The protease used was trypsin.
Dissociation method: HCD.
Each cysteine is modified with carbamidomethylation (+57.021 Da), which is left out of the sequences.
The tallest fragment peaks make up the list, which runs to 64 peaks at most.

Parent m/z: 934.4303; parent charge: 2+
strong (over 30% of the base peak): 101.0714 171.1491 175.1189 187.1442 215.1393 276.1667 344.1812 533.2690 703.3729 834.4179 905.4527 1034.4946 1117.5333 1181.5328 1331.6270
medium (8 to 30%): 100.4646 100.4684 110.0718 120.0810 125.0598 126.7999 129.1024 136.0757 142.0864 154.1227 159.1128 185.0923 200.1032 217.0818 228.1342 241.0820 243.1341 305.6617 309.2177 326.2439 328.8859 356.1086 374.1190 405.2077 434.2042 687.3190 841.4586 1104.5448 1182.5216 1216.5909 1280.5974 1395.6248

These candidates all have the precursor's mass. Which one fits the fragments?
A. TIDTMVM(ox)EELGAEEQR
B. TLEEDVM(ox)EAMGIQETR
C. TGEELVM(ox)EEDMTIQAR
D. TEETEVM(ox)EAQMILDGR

Best fit: B
Matched b and y ions: 2 for A, 14 for B, 2 for C and 1 for D.

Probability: 0.90
Assigned peaks:
- 175.1189: y1
- 276.1667: y2
- 405.2077: y3
- 533.2690: y4
- 703.3729: y6
- 834.4179: y7
- 905.4527: y8
- 1034.4946: y9
- 1181.5328: y10
- 1280.5974: y11
- 1395.6248: y12
- 215.1393: b2
- 344.1812: b3
- 687.3190: b6
- 1117.5333: y10-CH4SO
- 1331.6270: y12-CH4SO
- 187.1442: a2
- 243.1341: internal-LE
- 356.1086: internal-EED-H2O
- 374.1190: internal-EED
- 101.0714: imm Q